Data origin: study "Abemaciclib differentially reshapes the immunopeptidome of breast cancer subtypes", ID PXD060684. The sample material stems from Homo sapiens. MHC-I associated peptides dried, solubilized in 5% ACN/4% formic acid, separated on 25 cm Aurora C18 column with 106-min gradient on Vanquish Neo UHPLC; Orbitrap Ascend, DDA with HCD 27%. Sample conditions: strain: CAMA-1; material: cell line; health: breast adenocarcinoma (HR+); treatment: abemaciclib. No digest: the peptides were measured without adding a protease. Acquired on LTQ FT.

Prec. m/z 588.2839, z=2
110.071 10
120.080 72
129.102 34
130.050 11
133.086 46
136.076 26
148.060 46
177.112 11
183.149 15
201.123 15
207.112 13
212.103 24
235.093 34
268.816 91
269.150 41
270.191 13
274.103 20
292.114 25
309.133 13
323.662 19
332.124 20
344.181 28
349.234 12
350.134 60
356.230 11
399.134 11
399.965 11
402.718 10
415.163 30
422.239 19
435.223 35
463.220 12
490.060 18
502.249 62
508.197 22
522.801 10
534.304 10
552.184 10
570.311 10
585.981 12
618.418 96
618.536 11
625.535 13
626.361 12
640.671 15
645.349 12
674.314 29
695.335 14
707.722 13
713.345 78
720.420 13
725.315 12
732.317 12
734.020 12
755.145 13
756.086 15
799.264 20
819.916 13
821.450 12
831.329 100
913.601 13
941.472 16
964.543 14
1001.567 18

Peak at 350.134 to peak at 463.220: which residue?
A difference of 113.086 is observed; it matches leucine or isoleucine (L/I), residue mass 113.084.

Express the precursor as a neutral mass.
Multiplying (m/z − 1.00728) by 2 gives a neutral mass of 1174.553 Da.

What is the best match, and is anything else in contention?
FSDIPNPIGSE
How sure: near certain, 99%

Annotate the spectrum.
| m/z | ion |
|---|---|
| 120.080 | Imm-F |
| 130.050 | y1-H2O+ |
| 148.060 | y1+ |
| 207.112 | a2+ |
| 235.093 | y2+ |
| 274.103 | y3-H2O+ |
| 292.114 | y3+ |
| 332.124 | b3-H2O+ |
| 350.134 | b3+ |
| 422.239 | internal-IPNP |
| 435.223 | a4+ |
| 463.220 | b4+ |
| 502.249 | y5+ |
| 674.314 | b6+ |
| 695.335 | y7-H2O+ |
| 713.345 | y7+ |
| 941.472 | b9+ |

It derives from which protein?
Alpha-S1-casein (CSN1S1, P02662, Bos taurus), residues 194 to 204.